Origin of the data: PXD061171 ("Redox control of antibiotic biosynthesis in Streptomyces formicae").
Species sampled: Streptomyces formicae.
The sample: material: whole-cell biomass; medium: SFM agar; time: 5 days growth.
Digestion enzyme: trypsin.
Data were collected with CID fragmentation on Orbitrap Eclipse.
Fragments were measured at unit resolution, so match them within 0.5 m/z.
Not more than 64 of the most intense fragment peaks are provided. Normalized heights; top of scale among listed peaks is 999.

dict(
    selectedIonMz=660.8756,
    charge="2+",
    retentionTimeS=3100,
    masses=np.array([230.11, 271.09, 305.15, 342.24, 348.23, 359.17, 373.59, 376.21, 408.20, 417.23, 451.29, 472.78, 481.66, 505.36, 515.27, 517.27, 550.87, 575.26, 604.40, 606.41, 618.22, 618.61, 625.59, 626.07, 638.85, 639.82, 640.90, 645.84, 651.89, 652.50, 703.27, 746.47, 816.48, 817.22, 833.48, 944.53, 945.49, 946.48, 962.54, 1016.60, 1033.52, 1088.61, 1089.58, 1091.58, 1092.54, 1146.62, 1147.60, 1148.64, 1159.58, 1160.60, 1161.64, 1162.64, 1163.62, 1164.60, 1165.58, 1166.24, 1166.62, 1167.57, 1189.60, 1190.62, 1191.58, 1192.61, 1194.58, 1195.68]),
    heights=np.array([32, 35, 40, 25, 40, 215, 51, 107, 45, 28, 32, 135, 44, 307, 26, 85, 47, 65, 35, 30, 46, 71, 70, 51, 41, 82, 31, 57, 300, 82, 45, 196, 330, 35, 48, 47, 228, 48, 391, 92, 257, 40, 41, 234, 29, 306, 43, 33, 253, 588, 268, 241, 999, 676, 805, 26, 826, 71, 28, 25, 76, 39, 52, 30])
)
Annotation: y3 +ALR 359.17 | y5 +SE 575.26 | y6 +Q 703.27 | y7 +L 816.48 | y8 +E 945.49 | b1 +(+304.21)-A 376.21 | b2 +E 505.36 | b3 +L 618.22 | b4 +Q 746.47 | b5 +S 833.48 | b6 +E 962.54 | b7 +A 1033.52 | b8 +L 1146.62 | y2-NH3 271.09 | y3-NH3 342.24 | b6-H2O 944.53 | b7-NH3 1016.60 | a1 348.23 | p-H2O++ 651.89 | y8 isotope 946.48 | b8 isotope 1147.60
Best match: (+304.21)-AELQSEALR - 0.99
PTMs: a TMTpro tag on the N-terminus; Elemental formula: C50[13C]7H98N14[15N]2O19; Monoisotopic mass: 1319.7370 Da; Precursor error: -0.2 ppm; Explained intensity: 33%; Cleavages seen: 8 of 8; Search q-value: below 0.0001; Protein: Putative DNA-binding protein (KY5_2055c, A0A291Q6G0); Residues: 243-251; Protein's organism: Streptomyces formicae; Measured neutral mass: 1319.737 Da; Stretches of unproven order: none